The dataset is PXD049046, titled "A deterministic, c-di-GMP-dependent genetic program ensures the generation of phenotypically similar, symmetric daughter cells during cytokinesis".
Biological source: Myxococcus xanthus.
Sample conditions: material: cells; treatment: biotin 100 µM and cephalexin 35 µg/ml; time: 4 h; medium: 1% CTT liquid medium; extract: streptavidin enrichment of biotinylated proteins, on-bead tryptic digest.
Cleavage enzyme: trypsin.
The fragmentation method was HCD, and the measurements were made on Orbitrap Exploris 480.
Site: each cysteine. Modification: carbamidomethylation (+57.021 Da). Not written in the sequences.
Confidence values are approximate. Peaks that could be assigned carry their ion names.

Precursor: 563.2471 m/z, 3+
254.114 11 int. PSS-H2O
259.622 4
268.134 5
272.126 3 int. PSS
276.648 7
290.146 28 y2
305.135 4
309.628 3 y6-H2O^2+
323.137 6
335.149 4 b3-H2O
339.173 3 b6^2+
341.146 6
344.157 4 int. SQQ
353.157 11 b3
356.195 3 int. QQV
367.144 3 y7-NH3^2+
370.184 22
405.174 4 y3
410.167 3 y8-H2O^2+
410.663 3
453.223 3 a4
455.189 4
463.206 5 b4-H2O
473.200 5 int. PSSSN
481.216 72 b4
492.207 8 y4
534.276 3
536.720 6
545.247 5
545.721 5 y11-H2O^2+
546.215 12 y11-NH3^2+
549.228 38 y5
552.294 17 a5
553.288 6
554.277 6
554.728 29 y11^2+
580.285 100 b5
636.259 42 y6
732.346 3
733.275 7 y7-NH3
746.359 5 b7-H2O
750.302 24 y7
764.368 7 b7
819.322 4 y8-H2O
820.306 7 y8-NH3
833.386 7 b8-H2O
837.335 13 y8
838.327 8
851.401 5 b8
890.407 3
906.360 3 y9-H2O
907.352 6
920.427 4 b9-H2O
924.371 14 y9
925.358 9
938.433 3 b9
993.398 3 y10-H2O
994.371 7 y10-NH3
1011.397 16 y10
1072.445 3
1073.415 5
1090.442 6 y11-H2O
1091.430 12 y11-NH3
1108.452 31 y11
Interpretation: HSQQVPSSSNSGSDDR
Conf.: 99%
PTMs: none; Precursor error: +0.1 ppm; Intensity explained: 83%; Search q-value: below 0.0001; Source protein: StkA (stkA, B2BJB7); Taxon: Myxococcus xanthus; Residues whose order the peaks leave open: H1-Q3, D15-R16